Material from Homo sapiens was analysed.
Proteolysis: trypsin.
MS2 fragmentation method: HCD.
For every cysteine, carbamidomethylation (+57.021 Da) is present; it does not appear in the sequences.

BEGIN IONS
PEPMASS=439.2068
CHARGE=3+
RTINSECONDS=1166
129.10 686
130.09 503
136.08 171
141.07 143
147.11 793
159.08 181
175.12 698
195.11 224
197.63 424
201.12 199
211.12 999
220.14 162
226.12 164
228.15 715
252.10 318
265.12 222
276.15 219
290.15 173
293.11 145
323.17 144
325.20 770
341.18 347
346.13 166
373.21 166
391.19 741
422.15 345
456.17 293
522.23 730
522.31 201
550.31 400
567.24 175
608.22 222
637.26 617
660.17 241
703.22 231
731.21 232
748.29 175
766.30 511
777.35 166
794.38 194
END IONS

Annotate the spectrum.
175.12 [y1]; 195.11 [internal-PP]; 211.12 [b2-NH3]; 226.12 [internal-PQ]; 228.15 [b2]; 290.15 [y2]; 323.17 [internal-PPQ]; 325.20 [b3]; 391.19 [y3]; 522.23 [y4]; 522.31 [a5]; 550.31 [b5]; 567.24 [internal-PPQED]; 637.26 [y5]; 748.29 [y6-H2O]; 766.30 [y6]; 777.35 [b7-NH3]; 794.38 [b7]

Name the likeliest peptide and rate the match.
ARPPQEDMTDR
Estimated confidence: 0.99
Not ruled out: none in contention

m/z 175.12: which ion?
Identity of m/z 175.12: y1 - the last residue (R), charge 1+.

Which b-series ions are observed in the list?
b2, b3, b5 and b7.